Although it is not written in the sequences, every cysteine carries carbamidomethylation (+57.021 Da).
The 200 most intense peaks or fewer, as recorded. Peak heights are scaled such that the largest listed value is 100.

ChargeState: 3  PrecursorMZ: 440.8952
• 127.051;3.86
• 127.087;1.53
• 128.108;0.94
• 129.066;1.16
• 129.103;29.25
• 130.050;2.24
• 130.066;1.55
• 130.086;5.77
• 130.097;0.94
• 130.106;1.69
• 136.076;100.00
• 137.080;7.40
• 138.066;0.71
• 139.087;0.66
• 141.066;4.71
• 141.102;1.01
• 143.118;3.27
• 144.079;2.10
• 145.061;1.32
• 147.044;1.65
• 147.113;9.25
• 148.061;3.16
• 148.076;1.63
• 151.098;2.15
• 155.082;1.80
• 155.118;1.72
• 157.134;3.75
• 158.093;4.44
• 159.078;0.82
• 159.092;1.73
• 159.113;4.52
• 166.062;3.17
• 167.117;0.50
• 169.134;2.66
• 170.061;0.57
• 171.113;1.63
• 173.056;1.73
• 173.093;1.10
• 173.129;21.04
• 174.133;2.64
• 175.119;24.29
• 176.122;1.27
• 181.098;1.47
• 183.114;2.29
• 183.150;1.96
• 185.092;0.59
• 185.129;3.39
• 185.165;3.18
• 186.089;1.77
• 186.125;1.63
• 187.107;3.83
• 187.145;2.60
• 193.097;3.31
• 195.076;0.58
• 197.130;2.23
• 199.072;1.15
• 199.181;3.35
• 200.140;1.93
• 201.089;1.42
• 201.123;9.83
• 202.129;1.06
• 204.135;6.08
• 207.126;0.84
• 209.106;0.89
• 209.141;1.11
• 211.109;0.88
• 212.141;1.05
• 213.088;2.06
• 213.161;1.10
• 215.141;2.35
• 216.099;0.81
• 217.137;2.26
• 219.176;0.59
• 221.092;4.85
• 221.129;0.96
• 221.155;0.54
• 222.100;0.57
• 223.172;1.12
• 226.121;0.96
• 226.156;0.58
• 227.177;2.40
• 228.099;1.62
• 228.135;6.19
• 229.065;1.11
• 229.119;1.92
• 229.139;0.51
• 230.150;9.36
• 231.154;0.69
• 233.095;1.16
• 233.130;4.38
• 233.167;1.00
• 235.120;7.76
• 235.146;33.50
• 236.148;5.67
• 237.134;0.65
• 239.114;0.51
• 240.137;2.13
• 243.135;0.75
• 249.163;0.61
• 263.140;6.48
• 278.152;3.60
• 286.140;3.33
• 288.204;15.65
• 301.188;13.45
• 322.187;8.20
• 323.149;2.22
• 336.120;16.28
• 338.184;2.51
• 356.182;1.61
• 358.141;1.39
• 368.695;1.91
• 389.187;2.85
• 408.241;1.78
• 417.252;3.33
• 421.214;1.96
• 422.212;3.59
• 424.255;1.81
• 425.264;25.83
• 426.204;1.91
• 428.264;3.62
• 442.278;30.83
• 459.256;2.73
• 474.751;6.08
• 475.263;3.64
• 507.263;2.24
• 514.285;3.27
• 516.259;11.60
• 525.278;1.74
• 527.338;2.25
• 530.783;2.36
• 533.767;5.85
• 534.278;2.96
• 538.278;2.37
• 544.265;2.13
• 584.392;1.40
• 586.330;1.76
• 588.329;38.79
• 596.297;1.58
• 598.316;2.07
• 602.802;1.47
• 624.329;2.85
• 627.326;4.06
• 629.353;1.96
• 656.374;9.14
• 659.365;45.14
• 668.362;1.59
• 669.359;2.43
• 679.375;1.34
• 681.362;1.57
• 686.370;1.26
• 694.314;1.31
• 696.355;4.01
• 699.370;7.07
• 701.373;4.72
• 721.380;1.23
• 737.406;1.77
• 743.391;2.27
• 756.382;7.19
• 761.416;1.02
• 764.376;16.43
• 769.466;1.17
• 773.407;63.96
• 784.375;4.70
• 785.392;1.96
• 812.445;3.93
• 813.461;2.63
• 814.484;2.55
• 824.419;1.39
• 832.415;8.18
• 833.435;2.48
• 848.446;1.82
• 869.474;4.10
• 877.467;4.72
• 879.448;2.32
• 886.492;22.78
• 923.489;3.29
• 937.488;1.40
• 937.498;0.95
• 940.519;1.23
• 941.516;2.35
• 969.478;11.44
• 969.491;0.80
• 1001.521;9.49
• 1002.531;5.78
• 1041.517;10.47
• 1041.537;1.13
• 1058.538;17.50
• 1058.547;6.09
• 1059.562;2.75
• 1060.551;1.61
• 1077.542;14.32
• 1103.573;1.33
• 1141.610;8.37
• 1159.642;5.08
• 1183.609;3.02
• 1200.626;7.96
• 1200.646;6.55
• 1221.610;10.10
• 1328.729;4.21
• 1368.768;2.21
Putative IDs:
  VYGDLNAYHLR, probability 99%
Mods: none | Elemental formula: C60H89N17O17 | Monoisotopic mass: 1319.6622 Da | Matched intensity: 48% | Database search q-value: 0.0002 | Measured neutral mass: 1319.664 Da | Stretches of unproven order: none
Annotated peaks: 136.076 [imm Y], 137.080 [imm Y 13C], 145.061 [internal-GD-CO], 158.093 [y1-NH3], 173.056 [internal-GD], 175.119 [y1], 176.122 [y1 13C], 186.089 [internal-NA], 193.097 [internal-YG-CO], 200.140 [internal-LN-CO], 201.123 [internal-DL-CO], 202.129 [internal-DL-CO 13C], 221.092 [internal-YG], 228.135 [internal-LN], 229.119 [internal-DL], 229.139 [internal-LN 13C], 235.146 [a2], 236.148 [a2 13C], 263.140 [b2], 286.140 [internal-GDL], 288.204 [y2], 336.120 [internal-YGD], 408.241 [y3-NH3], 425.264 [y3], 588.329 [y4], 659.365 [y5], 756.382 [y6-NH3], 773.407 [y6], 869.474 [y7-NH3], 886.492 [y7], 1001.521 [y8], 1002.531 [y8 13C], 1041.517 [y9-NH3], 1058.538 [y9], 1221.610 [y10]

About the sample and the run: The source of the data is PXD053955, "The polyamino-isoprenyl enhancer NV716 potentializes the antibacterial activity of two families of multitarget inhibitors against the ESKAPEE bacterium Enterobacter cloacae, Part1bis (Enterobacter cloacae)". Sample origin: Enterobacter cloacae. Experimental condition: strain: ATCC 23355; material: cell lysate; extract: streptavidin enrichment of click-labelled proteins. Proteins were digested with trypsin. The instrument was Q Exactive Plus. Fragment peaks have been charge-reduced to 1+ wherever their charge could be determined.